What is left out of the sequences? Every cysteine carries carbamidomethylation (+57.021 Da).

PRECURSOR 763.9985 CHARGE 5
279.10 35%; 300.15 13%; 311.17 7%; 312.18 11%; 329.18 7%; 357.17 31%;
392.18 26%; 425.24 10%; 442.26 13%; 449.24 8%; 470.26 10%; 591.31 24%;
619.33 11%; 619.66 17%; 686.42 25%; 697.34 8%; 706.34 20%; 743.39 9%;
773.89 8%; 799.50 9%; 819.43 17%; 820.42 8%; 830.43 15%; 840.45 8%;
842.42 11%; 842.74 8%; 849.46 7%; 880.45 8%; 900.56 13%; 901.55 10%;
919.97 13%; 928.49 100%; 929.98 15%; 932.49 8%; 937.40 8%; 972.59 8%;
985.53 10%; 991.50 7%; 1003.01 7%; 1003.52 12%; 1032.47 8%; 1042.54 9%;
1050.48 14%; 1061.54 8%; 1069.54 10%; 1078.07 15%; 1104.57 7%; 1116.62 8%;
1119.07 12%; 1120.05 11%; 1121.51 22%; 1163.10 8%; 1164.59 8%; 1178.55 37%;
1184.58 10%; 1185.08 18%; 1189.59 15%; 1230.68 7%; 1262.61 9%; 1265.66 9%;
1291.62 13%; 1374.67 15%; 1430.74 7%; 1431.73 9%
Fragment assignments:
mz,ion
312.18,y2 +HR
449.24,y3 +H
591.31,y5 +AA
706.34,y6 +D
819.43,y7 +I
932.49,y8 +I
1061.54,y9 +E
1189.59,y10 +Q
1431.73,y12 +NK
773.89,y13++ +D
830.43,y14++ +I
928.49,y16++ +PV
619.33,y16+++
1042.54,y18++ +DI
1078.07,y19++ +A
1163.10,y21++ +GI
937.40,b8
1050.48,b9 +L
1121.51,b10 +A
1178.55,b11 +G
1291.62,b12 +L
919.97,y16-NH3++
1069.54,y19-NH3++
1032.47,b9-H2O
1374.67,b13-H2O
300.15,internal IAD
357.17,internal GIAD
425.24,internal DIPV
619.66,y16+++ M+1
Plausible peptides:
1. DLGYYHSTLAGLTVGIADIPVIDNKQEIIDAAHHR - 0.99
PTMs: none | Precursor error: -2.1 ppm | Backbone bonds with an ion: 20 of 34 | Protein: DNA-directed RNA polymerase subunit beta' (rpoC, Q8DS47) | Protein positions: 646-680 | Protein's organism: Streptococcus mutans | Order not shown by the fragments: D1-T8, T13-V14, G15-I16, D18-I19, P20-V21, N24-K25, H34-R35

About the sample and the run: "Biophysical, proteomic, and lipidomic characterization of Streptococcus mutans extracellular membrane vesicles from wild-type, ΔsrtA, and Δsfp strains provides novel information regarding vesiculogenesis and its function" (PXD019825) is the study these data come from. Material from Streptococcus mutans serotype C was analysed. The sample: material: cytoplasmic membrane; medium: Terleckyj defined medium; genotype: srtA deletion. Digestion protease: trypsin. Instrument = Q Exactive HF.